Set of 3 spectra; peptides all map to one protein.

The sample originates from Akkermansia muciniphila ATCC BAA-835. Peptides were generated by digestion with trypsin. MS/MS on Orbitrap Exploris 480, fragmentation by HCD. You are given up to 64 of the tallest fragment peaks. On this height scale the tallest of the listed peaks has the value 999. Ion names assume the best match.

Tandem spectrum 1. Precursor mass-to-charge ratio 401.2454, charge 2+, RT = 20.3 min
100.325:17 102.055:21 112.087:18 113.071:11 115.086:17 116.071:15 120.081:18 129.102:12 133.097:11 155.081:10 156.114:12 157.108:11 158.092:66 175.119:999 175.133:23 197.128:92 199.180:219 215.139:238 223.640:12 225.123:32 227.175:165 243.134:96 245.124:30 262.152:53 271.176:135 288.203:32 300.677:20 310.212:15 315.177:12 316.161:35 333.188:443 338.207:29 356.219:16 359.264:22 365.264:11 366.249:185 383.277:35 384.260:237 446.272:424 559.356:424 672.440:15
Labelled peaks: 175.12 = y1 +R | 262.15 = y2 +S | 333.19 = y3 +A | 446.27 = y4 +I | 223.64 = y4^2 | 559.36 = y5 +L | 672.44 = y6 +L | 243.13 = b2 +EL | 356.22 = b3 +L | 157.11 = y1-H2O | 158.09 = y1-NH3 | 245.12 = y2-NH3 | 315.18 = y3-H2O | 316.16 = y3-NH3 | 271.18 = y5-H2O^2 | 225.12 = b2-H2O | 338.21 = b3-H2O | 102.06 = a1 | 215.14 = a2 | 199.18 = internal LL-CO | 227.18 = internal LL | 112.09 = R-NH3 immonium
Best hit: ELLIASR (secure)

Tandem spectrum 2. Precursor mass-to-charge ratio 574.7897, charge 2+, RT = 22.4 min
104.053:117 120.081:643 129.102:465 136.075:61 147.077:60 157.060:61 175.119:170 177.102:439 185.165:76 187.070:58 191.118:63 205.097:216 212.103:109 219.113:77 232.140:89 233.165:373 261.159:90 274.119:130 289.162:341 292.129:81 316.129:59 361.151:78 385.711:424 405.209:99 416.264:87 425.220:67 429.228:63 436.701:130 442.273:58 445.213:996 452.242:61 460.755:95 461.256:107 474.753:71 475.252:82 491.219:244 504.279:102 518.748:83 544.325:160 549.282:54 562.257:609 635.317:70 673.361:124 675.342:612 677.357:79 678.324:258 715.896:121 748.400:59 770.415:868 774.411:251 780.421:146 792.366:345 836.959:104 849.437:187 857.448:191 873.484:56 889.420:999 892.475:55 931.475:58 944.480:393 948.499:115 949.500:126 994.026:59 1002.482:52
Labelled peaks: 175.12 = y1 +R | 232.14 = y2 +G | 416.26 = y4 +AL | 544.33 = y5 +Q | 673.36 = y6 +E | 770.42 = y7 +P | 385.71 = y7^2 | 857.45 = y8 +S | 429.23 = y8^2 | 944.48 = y9 +S | 205.10 = b2 +GF | 292.13 = b3 +S | 274.12 = b3-H2O | 361.15 = b4-H2O | 177.10 = a2 | 120.08 = F immonium
Best hit: GFSSPEQALGR (secure)
Apparently also in the isolation window: MKKNEFAVVLASDNR, charge 3, m/z 574.64; its peaks: 289.16 = y2 | 491.22 = y4 | 562.26 = y5 | 675.34 = y6 | 774.41 = y7 | 873.48 = y8 | 948.50 = b8

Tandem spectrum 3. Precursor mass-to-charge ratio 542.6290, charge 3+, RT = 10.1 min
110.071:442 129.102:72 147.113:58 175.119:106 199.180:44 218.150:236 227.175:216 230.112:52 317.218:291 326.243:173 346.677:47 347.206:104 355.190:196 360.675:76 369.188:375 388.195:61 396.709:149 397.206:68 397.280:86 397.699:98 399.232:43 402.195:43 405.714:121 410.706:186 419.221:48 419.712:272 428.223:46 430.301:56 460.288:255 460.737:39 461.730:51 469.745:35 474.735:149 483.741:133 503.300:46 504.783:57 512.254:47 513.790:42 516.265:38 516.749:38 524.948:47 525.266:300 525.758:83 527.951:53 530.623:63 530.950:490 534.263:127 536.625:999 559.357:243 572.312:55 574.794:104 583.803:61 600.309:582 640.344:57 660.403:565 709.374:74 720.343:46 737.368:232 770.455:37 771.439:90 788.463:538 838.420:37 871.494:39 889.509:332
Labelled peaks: 175.12 = y1 +R | 347.21 = y3 +AT | 460.29 = y4 +L | 559.36 = y5 +V | 660.40 = y6 +T | 788.46 = y7 +Q | 889.51 = y8 +T | 513.79 = y9^2 +H | 399.23 = b3 +RIE | 600.31 = b5 +SN | 737.37 = b6 +H | 369.19 = b6^2 | 838.42 = b7 +T | 419.71 = b7^2 | 483.74 = b8^2 +Q | 534.26 = b9^2 +T | 583.80 = b10^2 +V | 640.34 = b11^2 +L | 770.46 = y7-H2O | 771.44 = y7-NH3 | 871.49 = y8-H2O | 504.78 = y9-H2O^2 | 720.34 = b6-NH3 | 360.68 = b6-NH3^2 | 410.71 = b7-H2O^2 | 474.74 = b8-H2O^2 | 574.79 = b10-H2O^2 | 572.31 = a5 | 709.37 = a6 | 536.63 = p-H2O^3 | 230.11 = internal TQ | 110.07 = H immonium
Best hit: RIESNHTQTVLATR (secure)

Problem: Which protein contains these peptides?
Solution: non-specific serine/threonine protein kinase (Amuc_1421, B2UKX1).

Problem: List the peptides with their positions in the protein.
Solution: RIESNHTQTVLATR (225-238), GFSSPEQALGR (239-249), ELLIASR (586-592).

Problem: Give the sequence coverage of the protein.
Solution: The coverage comes to 32 of 871 residues, or 4%.